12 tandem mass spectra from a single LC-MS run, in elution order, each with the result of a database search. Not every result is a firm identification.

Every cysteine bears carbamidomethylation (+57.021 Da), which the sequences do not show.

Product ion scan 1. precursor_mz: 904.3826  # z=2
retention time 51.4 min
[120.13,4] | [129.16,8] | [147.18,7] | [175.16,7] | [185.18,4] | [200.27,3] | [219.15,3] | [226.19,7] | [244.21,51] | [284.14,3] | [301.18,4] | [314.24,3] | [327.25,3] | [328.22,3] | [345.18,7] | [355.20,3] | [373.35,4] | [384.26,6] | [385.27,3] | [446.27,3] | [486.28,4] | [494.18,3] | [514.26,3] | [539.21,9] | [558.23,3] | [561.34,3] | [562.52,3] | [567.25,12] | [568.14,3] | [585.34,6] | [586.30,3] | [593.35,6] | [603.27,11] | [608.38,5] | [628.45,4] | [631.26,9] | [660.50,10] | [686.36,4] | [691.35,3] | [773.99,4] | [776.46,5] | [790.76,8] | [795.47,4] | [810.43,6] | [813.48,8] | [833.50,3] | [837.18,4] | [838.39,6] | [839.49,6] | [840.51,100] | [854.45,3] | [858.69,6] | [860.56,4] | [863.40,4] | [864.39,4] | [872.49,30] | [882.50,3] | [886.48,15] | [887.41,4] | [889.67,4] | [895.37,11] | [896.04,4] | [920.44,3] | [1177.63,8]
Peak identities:
immonium F	120.13
y1-H2O	129.16
y1	147.18
b2	219.15
y2-H2O	226.19
y2	244.21
y3-H2O	327.25
y3	345.18
y4	446.27
b4	494.18
y5	593.35
a5	603.27
b5	631.26
y6-NH3	691.35
y13^2	795.47
b7-H2O	838.39
parent-H2O^2	895.37
y10	1177.63
Shortlist:
* AM(+15.99)GW(+31.99)HPQDEDFTTPK, probable, 85%
Theoretical neutral mass: 1806.7519 Da
Bond coverage: 8 of 14
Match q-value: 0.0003

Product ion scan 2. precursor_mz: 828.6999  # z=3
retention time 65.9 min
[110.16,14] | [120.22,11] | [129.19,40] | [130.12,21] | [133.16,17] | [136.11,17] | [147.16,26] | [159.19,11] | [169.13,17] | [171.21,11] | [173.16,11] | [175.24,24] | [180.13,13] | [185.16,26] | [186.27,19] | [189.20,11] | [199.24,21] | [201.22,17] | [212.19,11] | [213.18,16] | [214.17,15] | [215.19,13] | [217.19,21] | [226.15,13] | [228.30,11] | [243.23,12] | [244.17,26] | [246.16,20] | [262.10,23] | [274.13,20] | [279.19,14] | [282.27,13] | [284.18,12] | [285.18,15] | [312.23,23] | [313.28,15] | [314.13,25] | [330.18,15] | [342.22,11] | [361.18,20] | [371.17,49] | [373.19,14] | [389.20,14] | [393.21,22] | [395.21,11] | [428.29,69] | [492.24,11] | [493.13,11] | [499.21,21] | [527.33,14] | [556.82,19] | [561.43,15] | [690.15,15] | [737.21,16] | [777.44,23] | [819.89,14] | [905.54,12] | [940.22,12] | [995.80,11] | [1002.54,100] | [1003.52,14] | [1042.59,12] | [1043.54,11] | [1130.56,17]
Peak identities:
immonium H	110.16
y1-H2O	129.19
immonium Y	136.11
y1	147.16
immonium W	159.19
a2	189.20
b2	217.19
y2-H2O	244.17
y2	262.10
b3-H2O	312.23
b3	330.18
y7^2	389.20
y3	393.21
y4	492.24
y7	777.44
y8	905.54
y15^2 or b15^2	940.22
y9	1042.59
Shortlist:
* DTLM(+15.99)QEYDDKWHQDGLVMDK selected as M+1, probable, 95%
Theoretical neutral mass: 2482.0781 Da
Bond coverage: 9 of 19
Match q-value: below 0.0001

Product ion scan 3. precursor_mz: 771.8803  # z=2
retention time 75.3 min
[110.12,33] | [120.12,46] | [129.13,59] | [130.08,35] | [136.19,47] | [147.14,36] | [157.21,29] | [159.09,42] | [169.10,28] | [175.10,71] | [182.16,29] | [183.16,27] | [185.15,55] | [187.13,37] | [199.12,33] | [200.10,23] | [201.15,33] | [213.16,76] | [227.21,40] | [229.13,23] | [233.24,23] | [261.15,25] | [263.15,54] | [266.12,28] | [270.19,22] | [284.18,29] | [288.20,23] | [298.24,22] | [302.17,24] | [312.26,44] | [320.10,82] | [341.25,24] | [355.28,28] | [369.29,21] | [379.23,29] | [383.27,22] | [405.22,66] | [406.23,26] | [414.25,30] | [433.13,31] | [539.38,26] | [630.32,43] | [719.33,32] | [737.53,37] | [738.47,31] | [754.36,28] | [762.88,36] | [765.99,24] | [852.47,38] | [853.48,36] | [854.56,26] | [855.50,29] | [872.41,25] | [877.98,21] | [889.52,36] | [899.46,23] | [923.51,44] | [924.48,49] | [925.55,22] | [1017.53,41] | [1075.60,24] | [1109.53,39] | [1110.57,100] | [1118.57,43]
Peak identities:
immonium H	110.12
immonium W	159.09
y1	175.10
b2	263.15
b3-H2O	302.17
y2	312.26
b3	320.10
y6^2	369.29
a4	405.22
b4	433.13
y4	539.38
y6	737.53
y7	852.47
y8	923.51
y9	1109.53
Shortlist:
* DM(+15.99)GIWADVVNLHR selected as M+1, confident, 99%
Theoretical neutral mass: 1540.7456 Da
Bond coverage: 9 of 12
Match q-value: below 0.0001

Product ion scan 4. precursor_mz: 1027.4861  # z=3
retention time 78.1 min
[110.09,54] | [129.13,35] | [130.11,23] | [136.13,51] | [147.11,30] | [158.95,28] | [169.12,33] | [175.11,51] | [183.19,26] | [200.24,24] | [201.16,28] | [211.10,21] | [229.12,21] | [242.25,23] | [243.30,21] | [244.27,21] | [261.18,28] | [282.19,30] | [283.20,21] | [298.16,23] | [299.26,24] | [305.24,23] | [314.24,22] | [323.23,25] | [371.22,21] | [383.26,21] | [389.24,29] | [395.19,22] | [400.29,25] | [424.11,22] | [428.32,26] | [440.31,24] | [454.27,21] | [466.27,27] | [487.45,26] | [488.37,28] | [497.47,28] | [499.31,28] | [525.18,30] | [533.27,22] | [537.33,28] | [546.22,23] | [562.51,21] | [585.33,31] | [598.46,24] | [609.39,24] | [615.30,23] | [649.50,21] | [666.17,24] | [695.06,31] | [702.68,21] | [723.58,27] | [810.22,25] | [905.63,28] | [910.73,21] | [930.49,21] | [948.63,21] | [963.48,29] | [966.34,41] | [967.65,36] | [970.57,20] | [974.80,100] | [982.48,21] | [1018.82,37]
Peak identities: no assignments
Shortlist: unassigned

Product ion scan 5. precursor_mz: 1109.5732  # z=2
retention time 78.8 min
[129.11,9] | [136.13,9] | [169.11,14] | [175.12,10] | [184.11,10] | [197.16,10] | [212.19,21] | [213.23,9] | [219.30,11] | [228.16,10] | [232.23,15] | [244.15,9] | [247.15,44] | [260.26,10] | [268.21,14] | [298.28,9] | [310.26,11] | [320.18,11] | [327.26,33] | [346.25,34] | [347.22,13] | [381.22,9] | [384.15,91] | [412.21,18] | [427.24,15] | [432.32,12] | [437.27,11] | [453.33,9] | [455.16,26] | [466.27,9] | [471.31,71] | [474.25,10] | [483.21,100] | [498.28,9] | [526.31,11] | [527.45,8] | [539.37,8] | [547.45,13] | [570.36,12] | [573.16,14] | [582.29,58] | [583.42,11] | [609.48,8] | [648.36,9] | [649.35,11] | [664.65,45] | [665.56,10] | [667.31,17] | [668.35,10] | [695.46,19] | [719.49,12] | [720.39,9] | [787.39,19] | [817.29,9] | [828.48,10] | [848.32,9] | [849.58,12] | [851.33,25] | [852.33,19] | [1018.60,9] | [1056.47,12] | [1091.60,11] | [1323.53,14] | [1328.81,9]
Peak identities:
y1-H2O	129.11
immonium Y	136.13
a2	184.11
b2	212.19
y2	260.26
b3	327.26
b4	384.15
y5-H2O	453.33
a5	455.16
b5-NH3	466.27
y5	471.31
b5	483.21
y6	570.36
b6	582.29
b6+i	583.42
a7	667.31
b7	695.46
y12	1323.53
Shortlist:
* (+26.02)-NADGVVIVTPEYNYSVPGGLK, probable, 90%
Theoretical neutral mass: 2217.1317 Da
Bond coverage: 10 of 20
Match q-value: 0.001

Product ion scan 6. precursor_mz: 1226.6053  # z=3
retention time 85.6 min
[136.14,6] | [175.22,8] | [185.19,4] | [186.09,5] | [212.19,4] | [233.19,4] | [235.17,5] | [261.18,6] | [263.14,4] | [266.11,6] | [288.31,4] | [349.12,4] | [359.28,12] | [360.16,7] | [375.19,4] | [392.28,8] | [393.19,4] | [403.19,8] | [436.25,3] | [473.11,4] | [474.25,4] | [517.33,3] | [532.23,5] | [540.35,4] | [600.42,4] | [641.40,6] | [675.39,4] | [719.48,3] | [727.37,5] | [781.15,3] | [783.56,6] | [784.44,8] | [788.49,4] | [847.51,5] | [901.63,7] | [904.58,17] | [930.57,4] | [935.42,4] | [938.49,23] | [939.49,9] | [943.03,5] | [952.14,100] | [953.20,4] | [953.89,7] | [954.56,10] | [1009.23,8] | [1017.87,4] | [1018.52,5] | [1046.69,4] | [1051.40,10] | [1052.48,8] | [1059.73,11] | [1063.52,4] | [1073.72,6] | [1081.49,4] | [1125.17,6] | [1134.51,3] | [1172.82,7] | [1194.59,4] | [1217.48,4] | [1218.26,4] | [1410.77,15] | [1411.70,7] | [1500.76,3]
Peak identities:
y1	175.22
a2	235.17
b2	263.14
b3	392.28
y5	641.40
b13^2	783.56
b6	784.44
b14^2	847.51
b15^2	904.58
y16^2	935.42
y8	938.49
y8+i	939.49
b17-H2O^2	1009.23
y9	1051.40
y9+i	1052.48
b18-H2O^2	1059.73
b9	1081.49
y12	1410.77
y12+i	1411.70
Shortlist:
* YVEVHRPLSPEEEQNVQTMPYVLPAEFTAFR selected as M+1, possible, 50%
* YVEVHRPLSPEEEQN(+0.98)VQTMPYVLPAEFTAFR, unlikely, 35%
* YVEVHRPLSPEEEQNVQ(+0.98)TMPYVLPAEFTAFR, unlikely, 10%
Either deamidation, or the instrument picked a heavier isotope.

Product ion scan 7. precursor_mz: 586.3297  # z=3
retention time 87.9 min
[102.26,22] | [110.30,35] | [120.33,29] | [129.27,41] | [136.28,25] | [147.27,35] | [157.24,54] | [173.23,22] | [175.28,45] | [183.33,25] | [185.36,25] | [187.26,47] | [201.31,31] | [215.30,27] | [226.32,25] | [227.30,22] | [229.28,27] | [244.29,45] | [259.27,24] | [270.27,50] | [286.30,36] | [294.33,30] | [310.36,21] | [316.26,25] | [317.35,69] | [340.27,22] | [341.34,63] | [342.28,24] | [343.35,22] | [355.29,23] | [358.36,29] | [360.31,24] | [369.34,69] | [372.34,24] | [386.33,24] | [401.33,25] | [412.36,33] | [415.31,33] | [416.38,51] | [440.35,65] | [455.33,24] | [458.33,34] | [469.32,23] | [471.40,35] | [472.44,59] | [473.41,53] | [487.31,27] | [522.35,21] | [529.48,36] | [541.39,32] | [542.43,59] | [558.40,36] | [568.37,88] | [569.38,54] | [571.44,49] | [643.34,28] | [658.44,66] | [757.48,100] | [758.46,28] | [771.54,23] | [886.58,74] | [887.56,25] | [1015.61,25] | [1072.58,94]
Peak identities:
a1	129.27
b2^2	136.28
y1-H2O	157.24
y1	175.28
y3^2	201.31
y2-H2O	270.27
y5^2	286.30
b3-NH3	355.29
b3	372.34
y7^2	386.33
y3	401.33
y4-NH3	455.33
b4	471.40
y4	472.44
y5	571.44
b7	757.48
b7+i	758.46
y7	771.54
y8	886.58
y8+i	887.56
b10	1072.58
Shortlist:
* RNTVGDNLDSLVAILR selected as M+1, confident, 99%
Theoretical neutral mass: 1754.9639 Da
Bond coverage: 11 of 15
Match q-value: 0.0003

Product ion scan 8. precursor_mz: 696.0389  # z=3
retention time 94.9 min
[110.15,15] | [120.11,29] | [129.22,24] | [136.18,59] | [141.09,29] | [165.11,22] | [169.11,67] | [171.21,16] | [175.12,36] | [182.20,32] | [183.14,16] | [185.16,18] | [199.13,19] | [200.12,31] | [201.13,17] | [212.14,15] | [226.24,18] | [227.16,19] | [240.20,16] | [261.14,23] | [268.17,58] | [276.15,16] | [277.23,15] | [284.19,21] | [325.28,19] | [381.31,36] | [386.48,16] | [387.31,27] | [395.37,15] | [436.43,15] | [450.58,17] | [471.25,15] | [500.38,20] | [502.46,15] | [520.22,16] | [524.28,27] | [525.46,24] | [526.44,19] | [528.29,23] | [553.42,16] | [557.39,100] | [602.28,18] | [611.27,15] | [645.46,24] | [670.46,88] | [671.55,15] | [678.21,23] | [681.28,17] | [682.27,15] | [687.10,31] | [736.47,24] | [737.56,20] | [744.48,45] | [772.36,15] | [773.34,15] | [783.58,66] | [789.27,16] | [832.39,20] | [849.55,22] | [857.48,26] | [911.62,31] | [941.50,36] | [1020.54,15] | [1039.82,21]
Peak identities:
y1	175.12
b2	185.16
b3	284.19
y3	387.31
y4	500.38
b9^2	524.28
b5	528.29
y5	557.39
y6	670.46
y6+i	671.55
b7	772.36
y7	783.58
y8	911.62
y9	1039.82
Shortlist:
* (+42.01)-AAVLMEDQM(+15.99)QQLIGLLVR, likely, 70%

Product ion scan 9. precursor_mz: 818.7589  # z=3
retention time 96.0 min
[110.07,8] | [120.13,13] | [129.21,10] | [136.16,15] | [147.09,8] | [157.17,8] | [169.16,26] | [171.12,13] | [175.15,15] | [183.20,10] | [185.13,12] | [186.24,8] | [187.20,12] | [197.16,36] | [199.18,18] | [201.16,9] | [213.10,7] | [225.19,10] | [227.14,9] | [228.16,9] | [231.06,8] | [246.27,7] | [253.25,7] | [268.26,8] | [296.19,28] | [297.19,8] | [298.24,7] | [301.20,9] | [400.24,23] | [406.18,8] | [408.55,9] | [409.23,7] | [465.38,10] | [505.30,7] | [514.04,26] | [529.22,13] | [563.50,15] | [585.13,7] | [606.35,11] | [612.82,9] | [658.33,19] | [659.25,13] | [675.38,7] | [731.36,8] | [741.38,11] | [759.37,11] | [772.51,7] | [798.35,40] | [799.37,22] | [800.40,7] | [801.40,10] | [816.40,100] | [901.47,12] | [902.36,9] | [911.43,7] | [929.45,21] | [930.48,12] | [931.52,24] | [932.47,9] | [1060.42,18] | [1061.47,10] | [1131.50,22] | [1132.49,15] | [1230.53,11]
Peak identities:
y1-H2O	157.17
y1	175.15
a2	225.19
y2-H2O	228.16
y2	246.27
b3	400.24
b8^2	465.38
y4	505.30
b4	529.22
y5	606.35
b11^2	612.82
b5	658.33
a6	731.36
b6-H2O	741.38
b6	759.37
b7-H2O	798.35
y7 or b7	816.40
a8	901.47
b8-H2O	911.43
b8	929.45
b8+i	930.48
y8	931.52
y8+i	932.47
y9	1060.42
y9+i	1061.47
y10	1131.50
y10+i	1132.49
y11	1230.53
Shortlist:
* (+26.02)-LLM(+15.99)EETGIPVVVAEDPLTCVAR, probable, 85%
Theoretical neutral mass: 2453.2546 Da
Bond coverage: 13 of 21
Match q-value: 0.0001

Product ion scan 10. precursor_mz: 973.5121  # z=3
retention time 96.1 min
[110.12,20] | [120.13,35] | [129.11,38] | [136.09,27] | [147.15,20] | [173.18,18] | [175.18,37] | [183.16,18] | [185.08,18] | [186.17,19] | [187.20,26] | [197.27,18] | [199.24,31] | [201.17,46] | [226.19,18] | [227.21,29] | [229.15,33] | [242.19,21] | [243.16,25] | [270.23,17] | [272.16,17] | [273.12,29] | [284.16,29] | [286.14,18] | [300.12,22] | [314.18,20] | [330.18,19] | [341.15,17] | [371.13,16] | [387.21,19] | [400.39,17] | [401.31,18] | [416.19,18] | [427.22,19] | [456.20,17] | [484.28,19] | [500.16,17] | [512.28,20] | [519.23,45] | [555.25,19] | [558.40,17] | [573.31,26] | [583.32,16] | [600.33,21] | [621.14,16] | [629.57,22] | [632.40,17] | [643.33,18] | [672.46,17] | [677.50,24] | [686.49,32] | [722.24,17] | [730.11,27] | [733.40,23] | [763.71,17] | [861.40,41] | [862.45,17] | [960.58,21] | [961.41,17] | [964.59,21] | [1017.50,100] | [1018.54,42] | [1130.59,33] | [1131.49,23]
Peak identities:
y1	175.18
a2	201.17
b2	229.15
a3	272.16
y2-H2O	286.14
b3	300.12
a4	387.21
b9^2	456.20
y5	519.23
b6-H2O	555.25
b6	573.31
y6	632.40
b13^2	686.49
b14^2	730.11
y7	733.40
y8	861.40
y8+i	862.45
y9	960.58
y9+i	961.41
y10	1017.50
y10+i	1018.54
y11	1130.59
y11+i	1131.49
Shortlist:
* DIADTGLKPVM(+15.99)TLSSEIIGVQTLSAGER selected as M+1, confident, 99%
Theoretical neutral mass: 2916.5114 Da
Bond coverage: 14 of 27
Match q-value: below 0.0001

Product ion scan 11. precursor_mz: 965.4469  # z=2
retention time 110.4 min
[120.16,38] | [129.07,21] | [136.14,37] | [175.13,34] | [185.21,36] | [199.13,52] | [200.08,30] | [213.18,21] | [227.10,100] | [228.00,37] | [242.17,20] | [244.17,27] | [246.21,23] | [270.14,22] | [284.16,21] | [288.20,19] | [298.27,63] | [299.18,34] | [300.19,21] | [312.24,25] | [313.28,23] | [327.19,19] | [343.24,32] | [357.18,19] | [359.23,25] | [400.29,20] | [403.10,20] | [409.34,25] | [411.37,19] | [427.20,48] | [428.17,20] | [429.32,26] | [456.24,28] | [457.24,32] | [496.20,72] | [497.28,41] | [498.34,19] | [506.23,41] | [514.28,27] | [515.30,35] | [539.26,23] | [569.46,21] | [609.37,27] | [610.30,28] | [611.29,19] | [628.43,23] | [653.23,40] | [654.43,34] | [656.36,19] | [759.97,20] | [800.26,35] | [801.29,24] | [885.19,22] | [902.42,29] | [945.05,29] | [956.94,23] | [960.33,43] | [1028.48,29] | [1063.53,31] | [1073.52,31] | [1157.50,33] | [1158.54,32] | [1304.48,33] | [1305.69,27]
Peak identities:
immonium F	120.16
y1	175.13
a2	199.13
b2	227.10
a3	270.14
b3	298.27
b4	427.20
b5-H2O	496.20
y4	506.23
b5 or y8^2	514.28
b6-H2O	609.37
b6-NH3	610.30
y5	653.23
y6	800.26
Shortlist:
* (+26.02)-EAAESLFENLFFSEDR, probable, 90%
Theoretical neutral mass: 1928.8792 Da
Bond coverage: 7 of 15
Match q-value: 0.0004

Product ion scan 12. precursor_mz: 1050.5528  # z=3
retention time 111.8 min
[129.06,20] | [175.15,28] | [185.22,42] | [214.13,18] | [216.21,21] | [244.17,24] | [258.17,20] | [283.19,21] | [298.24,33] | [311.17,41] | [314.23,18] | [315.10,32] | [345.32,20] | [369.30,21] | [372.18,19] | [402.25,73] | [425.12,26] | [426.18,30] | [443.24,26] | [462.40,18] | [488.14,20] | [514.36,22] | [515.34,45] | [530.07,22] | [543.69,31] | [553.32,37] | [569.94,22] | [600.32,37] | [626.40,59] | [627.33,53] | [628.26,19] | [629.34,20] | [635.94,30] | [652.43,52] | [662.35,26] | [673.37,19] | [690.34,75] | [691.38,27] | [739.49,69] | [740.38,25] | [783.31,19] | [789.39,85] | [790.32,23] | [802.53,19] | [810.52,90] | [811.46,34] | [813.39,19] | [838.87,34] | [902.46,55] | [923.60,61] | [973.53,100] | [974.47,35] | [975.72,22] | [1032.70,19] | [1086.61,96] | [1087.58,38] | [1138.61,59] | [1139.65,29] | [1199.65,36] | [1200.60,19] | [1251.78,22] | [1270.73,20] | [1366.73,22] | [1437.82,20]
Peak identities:
y1	175.15
y5^2	258.17
a4	283.19
b4	311.17
y3	345.32
y4	402.25
b5	425.12
y9^2	462.40
y5	515.34
b11^2	543.69
b6	553.32
y11^2	569.94
b12^2	600.32
y12^2	626.40
b13^2	635.94
y6	652.43
a7 or b14-H2O^2	662.35
b7-NH3	673.37
b7	690.34
b7+i	691.38
y7	739.49
y7+i	740.38
y15^2	783.31
b8	789.39
b8+i	790.32
y8	810.52
y8+i	811.46
b9	902.46
y9	923.60
b10	973.53
b10+i	974.47
y20^2	1032.70
b11	1086.61
b11+i	1087.58
y11	1138.61
y11+i	1139.65
b12	1199.65
b12+i	1200.60
y12	1251.78
b13	1270.73
y13	1366.73
y14	1437.82
Shortlist:
* GN(-17.03)GVNQHVLAILAADQQADLSQLASHLGGLR, likely, 70%

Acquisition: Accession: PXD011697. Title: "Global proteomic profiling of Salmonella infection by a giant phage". Sample details: organism: Salmonella enterica serovar Typhimurium; material: cells; medium: M9CA medium with glucose. Proteins were proteolysed with trypsin. MS instrument: Orbitrap Fusion Lumos. Fragments were measured at unit resolution, so match them within 0.5 m/z.